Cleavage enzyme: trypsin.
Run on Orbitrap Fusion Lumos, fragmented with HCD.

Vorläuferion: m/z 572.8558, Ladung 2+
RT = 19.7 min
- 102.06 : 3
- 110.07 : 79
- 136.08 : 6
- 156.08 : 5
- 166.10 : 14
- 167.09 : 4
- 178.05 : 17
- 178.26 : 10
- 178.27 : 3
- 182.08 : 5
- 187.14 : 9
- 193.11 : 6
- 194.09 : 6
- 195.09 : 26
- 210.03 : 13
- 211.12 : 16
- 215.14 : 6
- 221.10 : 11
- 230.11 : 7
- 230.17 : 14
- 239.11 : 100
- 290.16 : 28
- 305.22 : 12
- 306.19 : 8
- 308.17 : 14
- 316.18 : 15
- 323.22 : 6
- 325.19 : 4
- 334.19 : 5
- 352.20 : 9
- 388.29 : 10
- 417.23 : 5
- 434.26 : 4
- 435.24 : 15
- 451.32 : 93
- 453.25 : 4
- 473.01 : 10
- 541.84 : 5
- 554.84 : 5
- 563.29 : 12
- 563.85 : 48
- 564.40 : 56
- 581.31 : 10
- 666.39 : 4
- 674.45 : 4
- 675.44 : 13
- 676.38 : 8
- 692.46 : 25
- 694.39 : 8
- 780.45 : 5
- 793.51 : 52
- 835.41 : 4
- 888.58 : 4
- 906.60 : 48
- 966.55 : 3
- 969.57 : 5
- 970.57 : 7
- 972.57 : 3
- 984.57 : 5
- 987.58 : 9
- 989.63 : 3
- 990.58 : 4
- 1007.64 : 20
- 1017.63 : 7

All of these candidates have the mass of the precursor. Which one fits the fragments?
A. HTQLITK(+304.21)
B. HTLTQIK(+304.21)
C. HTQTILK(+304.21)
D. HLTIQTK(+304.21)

Pick B, HTLTQIK(+304.21). Compare the matched b and y ions: 5 for A, 11 for B, 7 for C and 5 for D.

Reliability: 99%
Peaks accounted for: y1 at 451.32, y2 at 564.40, y3 at 692.46, y4 at 793.51, y5 at 906.60, y6 at 1007.64, b2 at 239.11, b3 at 352.20, b4 at 453.25, b5 at 581.31, b6 at 694.39, y3-H2O at 674.45, y3-NH3 at 675.44, y5-H2O at 888.58, y6-H2O at 989.63, b2-H2O at 221.10, b3-H2O at 334.19, b4-H2O at 435.24, b5-H2O at 563.29, b6-H2O at 676.38, a2 at 211.12, a6 at 666.39, precursor-H2O^2 at 563.85, internal-TL-CO at 187.14, internal-TL at 215.14, internal-TQ at 230.11, imm H at 110.07, cleaved tag at 305.22